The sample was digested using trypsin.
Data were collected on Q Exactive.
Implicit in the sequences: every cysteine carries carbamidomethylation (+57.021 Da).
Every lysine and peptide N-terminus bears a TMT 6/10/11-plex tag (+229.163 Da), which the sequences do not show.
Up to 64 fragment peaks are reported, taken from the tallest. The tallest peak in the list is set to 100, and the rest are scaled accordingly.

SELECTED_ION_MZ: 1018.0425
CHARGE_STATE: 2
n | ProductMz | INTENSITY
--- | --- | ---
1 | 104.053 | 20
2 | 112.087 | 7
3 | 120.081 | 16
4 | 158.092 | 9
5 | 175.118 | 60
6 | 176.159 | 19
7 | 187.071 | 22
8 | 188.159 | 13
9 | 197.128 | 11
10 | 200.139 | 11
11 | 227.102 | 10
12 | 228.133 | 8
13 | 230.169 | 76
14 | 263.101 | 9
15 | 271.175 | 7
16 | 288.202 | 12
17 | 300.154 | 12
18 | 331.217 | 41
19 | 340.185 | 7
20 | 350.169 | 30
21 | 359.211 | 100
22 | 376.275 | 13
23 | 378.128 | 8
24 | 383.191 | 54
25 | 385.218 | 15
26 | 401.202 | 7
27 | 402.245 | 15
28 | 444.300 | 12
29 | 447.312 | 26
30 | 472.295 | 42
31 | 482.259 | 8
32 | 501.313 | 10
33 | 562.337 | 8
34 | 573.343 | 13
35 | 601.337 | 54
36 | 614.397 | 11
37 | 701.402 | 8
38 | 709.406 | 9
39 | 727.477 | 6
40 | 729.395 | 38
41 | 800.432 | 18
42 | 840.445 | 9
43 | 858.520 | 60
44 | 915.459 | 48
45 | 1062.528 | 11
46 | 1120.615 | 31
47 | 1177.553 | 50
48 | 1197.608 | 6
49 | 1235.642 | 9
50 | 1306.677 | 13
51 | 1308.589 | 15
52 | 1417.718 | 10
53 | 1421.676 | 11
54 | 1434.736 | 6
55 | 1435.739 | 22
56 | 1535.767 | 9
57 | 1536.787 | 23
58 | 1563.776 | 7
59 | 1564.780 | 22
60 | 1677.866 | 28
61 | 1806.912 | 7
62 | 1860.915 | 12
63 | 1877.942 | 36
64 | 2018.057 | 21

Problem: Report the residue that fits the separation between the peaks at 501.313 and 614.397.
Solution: The residue matching the gap of 113.084 is leucine or isoleucine (L/I), residue mass 113.084.

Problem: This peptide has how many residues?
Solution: Its length is 15 residues.

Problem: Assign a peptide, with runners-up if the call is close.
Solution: {"ELEQADFDMLLVNLR": "almost certain"}

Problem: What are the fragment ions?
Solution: 359.21: b1, 230.17: whole tag, 858.52: y7, 175.12: y1, 601.34: b3, 1177.55: b8, 915.46: b6, 472.30: b2, 331.22: a1, 729.40: b4, 1120.62: y9, 187.07: int. AD, 104.05: immonium M, 800.43: b5, 120.08: immonium F, 385.22: y3-NH3, 1308.59: b9, 402.25: y3, 1306.68: y11, 573.34: a3, 444.30: a2, 288.20: y2, 1421.68: b10, 614.40: y5, 200.14: int. NL-CO, 1062.53: b7, 1417.72: y12-NH3, 501.31: y4, 263.10: int. DF, 1235.64: y10, 158.09: y1-NH3, 378.13: int. DFD, 228.13: int. NL, 701.40: a4, 112.09: immonium R-NH3, 271.18: y2-NH3, 1563.78: y13, 1434.74: y12, 727.48: y6

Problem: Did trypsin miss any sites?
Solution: Missed sites: 0.

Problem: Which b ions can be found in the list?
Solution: b1, b2, b3, b4, b5, b6, b7, b8, b9 and b10.

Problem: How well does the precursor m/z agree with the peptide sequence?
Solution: Theoretical m/z = 1018.0402, thus error = +2.2 ppm.